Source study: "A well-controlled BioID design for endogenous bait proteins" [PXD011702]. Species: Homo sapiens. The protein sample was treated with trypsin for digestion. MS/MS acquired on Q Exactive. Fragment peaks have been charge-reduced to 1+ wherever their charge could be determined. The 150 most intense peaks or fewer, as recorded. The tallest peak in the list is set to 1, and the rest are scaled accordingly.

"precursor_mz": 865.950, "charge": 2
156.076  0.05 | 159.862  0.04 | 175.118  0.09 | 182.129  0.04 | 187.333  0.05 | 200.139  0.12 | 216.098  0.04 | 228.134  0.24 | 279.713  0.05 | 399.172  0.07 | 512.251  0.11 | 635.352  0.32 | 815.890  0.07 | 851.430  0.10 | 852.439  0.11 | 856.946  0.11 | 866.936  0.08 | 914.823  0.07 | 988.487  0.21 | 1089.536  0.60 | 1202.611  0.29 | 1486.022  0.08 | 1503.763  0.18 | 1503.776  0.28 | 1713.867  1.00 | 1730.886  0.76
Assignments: 175.118 -> y1 +R, 635.352 -> y5, 851.430 -> y7 +TD, 988.487 -> y8 +H, 1089.536 -> y9 +T, 1202.611 -> y10 +I, 1503.763 -> y13 +MGL, 228.134 -> b2 +QV, 399.172 -> b4-NH3, 512.251 -> b5-NH3, 200.139 -> a2, 856.946 -> p-H2O++, 1730.886 -> p, 852.439 -> y7 13C
Candidates:
- QVMGLITHTDSPYIR | 99%
Modifications: none
Chemical formula: C76H123N21O23S
Theoretical neutral mass: 1729.8821 Da
Explained intensity: 64%
Measured neutral mass: 1729.885 Da